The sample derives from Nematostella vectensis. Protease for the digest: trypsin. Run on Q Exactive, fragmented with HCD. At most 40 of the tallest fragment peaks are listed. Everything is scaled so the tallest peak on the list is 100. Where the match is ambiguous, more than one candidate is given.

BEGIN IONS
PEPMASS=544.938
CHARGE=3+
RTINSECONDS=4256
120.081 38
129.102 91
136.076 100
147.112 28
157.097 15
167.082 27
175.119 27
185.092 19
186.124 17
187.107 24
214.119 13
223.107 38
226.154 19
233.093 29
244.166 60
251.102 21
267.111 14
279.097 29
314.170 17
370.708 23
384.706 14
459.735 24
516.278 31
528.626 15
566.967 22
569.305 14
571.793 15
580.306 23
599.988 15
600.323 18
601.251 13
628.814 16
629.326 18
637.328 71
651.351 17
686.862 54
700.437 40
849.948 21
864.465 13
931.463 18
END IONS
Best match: EMVNQLVEEETRR (confident)
Modified residues: none
Monoisotopic mass: 1631.7937 Da
Intensity explained: 26%
Cleavages seen: 6 of 12
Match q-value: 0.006
Residues the ladder does not order: E1-M2, V7-R12
Ion assignments:
| m/z | ion |
|---|---|
| 637.328 | y10++ |
| 686.862 | y11++ |
| 516.278 | y8++ |
| 233.093 | a2 |
| 175.119 | y1 |
| 459.735 | y7++ |
| 580.306 | y9++ |
| 628.814 | y10-NH3++ |
| 571.793 | y9-NH3++ |